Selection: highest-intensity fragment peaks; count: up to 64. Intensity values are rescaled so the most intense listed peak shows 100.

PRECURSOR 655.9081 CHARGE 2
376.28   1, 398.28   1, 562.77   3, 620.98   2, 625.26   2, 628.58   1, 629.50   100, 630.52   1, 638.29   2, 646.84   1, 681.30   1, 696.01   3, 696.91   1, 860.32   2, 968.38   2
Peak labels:
| m/z | ion |
|---|---|
| 376.28 | y1 |
Proposed sequence: [+229.1629]-ITSVAFSK[+229.1629]
Estimated probability: 75%
Other contenders: -

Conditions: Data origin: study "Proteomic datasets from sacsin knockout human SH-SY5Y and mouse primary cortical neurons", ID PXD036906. Sample origin: Mus musculus. The digest was prepared with trypsin. Note that fragmentation was by CID. Fragment m/z values are accurate only to about 0.5.